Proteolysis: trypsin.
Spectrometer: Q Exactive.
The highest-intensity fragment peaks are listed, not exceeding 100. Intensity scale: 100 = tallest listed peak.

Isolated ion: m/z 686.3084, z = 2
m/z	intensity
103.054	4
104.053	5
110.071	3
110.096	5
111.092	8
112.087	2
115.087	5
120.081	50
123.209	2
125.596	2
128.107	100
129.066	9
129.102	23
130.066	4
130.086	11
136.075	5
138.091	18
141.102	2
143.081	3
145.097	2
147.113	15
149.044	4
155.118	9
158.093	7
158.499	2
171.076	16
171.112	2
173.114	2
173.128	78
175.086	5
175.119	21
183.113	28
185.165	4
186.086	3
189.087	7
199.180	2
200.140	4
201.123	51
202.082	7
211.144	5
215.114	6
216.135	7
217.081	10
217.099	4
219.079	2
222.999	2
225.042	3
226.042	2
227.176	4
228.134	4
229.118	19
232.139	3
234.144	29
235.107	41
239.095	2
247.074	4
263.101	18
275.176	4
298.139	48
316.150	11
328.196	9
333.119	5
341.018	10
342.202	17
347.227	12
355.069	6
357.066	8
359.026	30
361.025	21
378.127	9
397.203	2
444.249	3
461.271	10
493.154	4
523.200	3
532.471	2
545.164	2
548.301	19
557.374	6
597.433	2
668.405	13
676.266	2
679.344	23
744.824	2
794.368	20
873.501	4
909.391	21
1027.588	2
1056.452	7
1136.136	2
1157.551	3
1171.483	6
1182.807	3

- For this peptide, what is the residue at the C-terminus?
  Residue: lysine (K).

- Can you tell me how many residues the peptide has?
  It contains 12 residues.

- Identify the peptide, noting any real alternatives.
  VTDFDDMSNLSK (confidence 0.99)

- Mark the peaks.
  147.113 y(1) +K
234.144 y(2) +S
347.227 y(3) +L
461.271 y(4) +N
548.301 y(5) +S
679.344 y(6) +M
794.368 y(7) +D
909.391 y(8) +D
1056.452 y(9) +F
1171.483 y(10) +D
201.123 b(2) +VT
316.150 b(3) +D
129.102 y(1)-H2O
130.086 y(1)-NH3
216.135 y(2)-H2O
444.249 y(4)-NH3
183.113 b(2)-H2O
298.139 b(3)-H2O
173.128 a(2)
189.087 internal TD-CO
200.140 internal NL-CO
202.082 internal SN
217.081 internal TD
219.079 internal MS
228.134 internal NL
235.107 internal DF-CO
247.074 internal DM
263.101 internal DF
333.119 internal MSN
378.127 internal DFD
493.154 internal DFDD
104.053 imm(M)
120.081 imm(F)

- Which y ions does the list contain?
  y1, y2, y3, y4, y5, y6, y7, y8, y9 and y10.

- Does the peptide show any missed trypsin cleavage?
  No, none.